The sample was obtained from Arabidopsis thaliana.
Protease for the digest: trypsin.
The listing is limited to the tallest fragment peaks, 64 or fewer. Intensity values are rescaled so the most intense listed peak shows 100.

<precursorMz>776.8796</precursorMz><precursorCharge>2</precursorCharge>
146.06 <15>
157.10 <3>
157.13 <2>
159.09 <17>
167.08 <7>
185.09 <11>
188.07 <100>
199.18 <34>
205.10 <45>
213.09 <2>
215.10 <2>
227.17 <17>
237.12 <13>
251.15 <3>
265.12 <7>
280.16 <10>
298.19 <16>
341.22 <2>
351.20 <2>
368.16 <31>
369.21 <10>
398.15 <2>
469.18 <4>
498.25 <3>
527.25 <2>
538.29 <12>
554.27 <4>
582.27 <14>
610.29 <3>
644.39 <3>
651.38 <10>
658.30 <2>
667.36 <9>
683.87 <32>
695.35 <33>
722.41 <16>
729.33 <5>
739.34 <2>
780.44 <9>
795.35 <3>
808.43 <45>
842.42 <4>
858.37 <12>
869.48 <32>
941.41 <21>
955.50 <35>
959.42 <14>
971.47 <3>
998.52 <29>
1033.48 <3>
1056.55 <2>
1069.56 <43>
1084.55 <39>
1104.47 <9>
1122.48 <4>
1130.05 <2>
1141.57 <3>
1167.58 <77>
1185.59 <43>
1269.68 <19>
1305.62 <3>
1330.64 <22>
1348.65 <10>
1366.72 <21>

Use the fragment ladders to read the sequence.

Precursor at m/z 776.8796 and 2+, hence neutral mass 1551.745 Da.

The b ladder begins at 1.007 (a proton) and is read from the N-terminus:
b2 227.17: +226.16 = maybe L/I + L/I
b? 695.35: +468.18 = a stretch that the mass alone does not identify
b? 808.43: +113.08 = L/I
b? 955.50: +147.07 = F
b? 1084.55: +129.05 = E
b? 1185.59: +101.04 = T
b? 1348.65: +163.06 = Y
Whole peptide (MH+, less water) minus the last b ion: 186.09 = W

That gives [gap 226.16][gap 468.18]LFETYW; these steps do not settle the rest. Leu and Ile weigh the same, so both are written L.

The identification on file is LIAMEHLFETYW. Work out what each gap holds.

226.16 Da is LI, whose residues add up to 226.168.
468.18 Da is AMEH, whose residues add up to 468.179.
Whole peptide: calculated 1551.743 Da, measured 1551.745.

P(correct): 99%
Explained peaks: 1167.58: b10-H2O | 205.10: y1 | 808.43: b7 | 1185.59: b10 | 1084.55: b9 | 955.50: b8 | 199.18: a2 | 695.35: b6 | 368.16: y2 | 1330.64: b11-H2O | 227.17: b2 | 159.09: Imm-W | 237.12: internal-TY-CO | 1348.65: b11 | 780.44: a7 | 667.36: a6 | 265.12: internal-TY | 469.18: internal-AMEH | 251.15: internal-HL | 1056.55: a9 | 398.15: internal-MEH